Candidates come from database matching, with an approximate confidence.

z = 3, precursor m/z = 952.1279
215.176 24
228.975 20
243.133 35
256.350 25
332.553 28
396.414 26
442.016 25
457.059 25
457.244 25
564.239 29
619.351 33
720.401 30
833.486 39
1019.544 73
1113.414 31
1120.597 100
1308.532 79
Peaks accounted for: y5 at 619.351, y6 at 720.401, y7 at 833.486, y9 at 1019.544, y10 at 1120.597, b11 at 1308.532, internal IE at 243.133
Putative IDs:
* DWDDLHDNTPVIEAITGEITSPLFR 0.90
Modified residues: none
Molecular formula: C127H192N32O43
Theoretical neutral mass: 2853.3821 Da
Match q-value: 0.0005
Source protein: Hypothetical lipoprotein (Fjoh_2891, A5FFW4)
Measured neutral mass: 2853.362 Da

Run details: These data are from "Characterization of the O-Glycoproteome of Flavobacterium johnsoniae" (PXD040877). Sample: Flavobacterium johnsoniae UW101. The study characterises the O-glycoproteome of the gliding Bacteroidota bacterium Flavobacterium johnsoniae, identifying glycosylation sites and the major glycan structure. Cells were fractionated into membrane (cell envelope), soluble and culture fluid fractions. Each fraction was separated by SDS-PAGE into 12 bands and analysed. Recorded for this sample: strain: UW101; material: soluble fraction; extract: SDS-PAGE gel bands, trypsin digest. The proteins had been digested by trypsin. The mass spectrometer was Orbitrap Fusion Lumos.